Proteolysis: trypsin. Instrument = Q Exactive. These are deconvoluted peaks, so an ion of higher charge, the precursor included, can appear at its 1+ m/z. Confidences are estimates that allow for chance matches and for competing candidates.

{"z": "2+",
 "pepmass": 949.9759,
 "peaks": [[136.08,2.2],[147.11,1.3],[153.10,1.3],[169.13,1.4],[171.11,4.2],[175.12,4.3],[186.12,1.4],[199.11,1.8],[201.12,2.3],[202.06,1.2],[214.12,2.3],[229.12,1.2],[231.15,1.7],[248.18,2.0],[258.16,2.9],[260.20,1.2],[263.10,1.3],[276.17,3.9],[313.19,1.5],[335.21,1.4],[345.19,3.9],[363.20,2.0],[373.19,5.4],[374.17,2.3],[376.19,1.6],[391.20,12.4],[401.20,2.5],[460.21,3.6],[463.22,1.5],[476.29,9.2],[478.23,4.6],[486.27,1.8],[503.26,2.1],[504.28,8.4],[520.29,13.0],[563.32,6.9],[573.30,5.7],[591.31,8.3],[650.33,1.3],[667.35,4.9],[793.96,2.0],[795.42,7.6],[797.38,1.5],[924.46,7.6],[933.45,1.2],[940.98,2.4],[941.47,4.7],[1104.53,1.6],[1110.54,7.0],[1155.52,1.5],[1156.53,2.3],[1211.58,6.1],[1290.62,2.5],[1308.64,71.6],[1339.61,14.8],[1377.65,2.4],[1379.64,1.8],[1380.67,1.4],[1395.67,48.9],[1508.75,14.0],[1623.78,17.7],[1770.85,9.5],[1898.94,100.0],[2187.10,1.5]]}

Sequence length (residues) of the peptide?
The peptide has 15 residues.

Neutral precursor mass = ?
It is 1897.937 Da, since (m/z − 1.00728) × 2 gives that value.

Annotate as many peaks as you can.
  171.11 int PT-CO
  175.12 y(1)
  199.11 int PT
  201.12 int IS
  229.12 int DI
  248.18 a(2)
  258.16 b(2)-H2O
  263.10 int FD
  276.17 b(2)
  363.20 a(3)
  373.19 b(3)-H2O
  374.17 b(3)-NH3
  376.19 int FDI
  391.20 b(3)
  463.22 int FDIS
  476.29 a(4)
  486.27 b(4)-H2O
  503.26 y(4)-NH3
  504.28 b(4)
  520.29 y(4)
  563.32 a(5)
  573.30 b(5)-H2O
  591.31 b(5)
  650.33 y(5)-NH3
  667.35 y(5)
  795.42 y(6)
  924.46 y(7)
  941.47 precursor-NH3++
  1104.53 b(9)
  1110.54 y(8)
  1211.58 y(9)
  1290.62 y(10)-H2O
  1308.64 y(10)
  1377.65 y(11)-H2O
  1395.67 y(11)
  1508.75 y(12)
  1623.78 y(13)
  1770.85 y(14)
  1898.94 precursor

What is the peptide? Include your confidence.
{"KFDISPTWEQFPTFR": 0.99}

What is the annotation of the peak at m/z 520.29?
The peak at m/z 520.29 is assigned to y(4), which represents the last 4 residues (PTFR), charge 1+.